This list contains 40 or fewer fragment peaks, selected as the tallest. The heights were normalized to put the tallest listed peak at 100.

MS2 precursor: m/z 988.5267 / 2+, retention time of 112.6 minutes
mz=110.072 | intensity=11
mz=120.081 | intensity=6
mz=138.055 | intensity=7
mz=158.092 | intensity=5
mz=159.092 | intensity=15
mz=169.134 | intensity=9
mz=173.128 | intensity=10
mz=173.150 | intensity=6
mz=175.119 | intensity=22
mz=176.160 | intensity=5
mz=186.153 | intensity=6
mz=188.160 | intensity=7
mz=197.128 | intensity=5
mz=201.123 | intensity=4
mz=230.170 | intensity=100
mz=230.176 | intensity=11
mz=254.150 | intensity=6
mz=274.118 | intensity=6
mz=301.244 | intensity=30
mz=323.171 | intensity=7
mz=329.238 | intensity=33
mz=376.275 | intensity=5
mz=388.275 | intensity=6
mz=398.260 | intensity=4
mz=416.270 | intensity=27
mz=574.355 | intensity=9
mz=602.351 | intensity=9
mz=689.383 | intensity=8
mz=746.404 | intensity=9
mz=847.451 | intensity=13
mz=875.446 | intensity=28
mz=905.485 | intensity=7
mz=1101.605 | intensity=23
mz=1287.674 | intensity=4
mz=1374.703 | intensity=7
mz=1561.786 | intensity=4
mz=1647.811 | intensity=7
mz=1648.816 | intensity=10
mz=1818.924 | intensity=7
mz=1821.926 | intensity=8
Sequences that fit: {"[TMT6plex]-VSWSGEPVGSISWSIR": 0.99}
Modifications: a TMT 6/10/11-plex tag on the N-terminus
Chemical formula: C87[13C]4H139N22[15N]O26
Theoretical neutral mass: 1975.0366 Da
Mass error: +1.1 ppm
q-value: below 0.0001
Protein match: Spermatogenesis-defective protein 39 homolog (VIPAS39, Q9H9C1)
Precursor neutral mass: 1975.039 Da
Assignments: y1+ 175.119; y8+ 905.485; y10+ 1101.605; y12+ 1287.674; y13+ 1374.703; y15+ 1647.811; b1+ 329.238; b2+ 416.270; b3+ 602.351; b4+ 689.383; b5+ 746.404; b6+ 875.446; y1-NH3+ 158.092; b2-H2O+ 398.260; a1+ 301.244; a2+ 388.275; a3+ 574.355; a6+ 847.451; internal-PV-CO 169.134; internal-SI-CO 173.128; internal-PV 197.128; internal-SI 201.123; internal-PVG 254.150; internal-SW 274.118; immonium W 159.092; cleaved tag 230.170; y15+ isotope 1648.816

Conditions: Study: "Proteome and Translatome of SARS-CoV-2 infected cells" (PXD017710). Organism of origin: Homo sapiens. Sample conditions: run type: fraction series; material: cells; fraction: 7. Proteins were subjected to digestion with trypsin. The mass spectrometer used was Q Exactive HF, with HCD as the fragmentation method.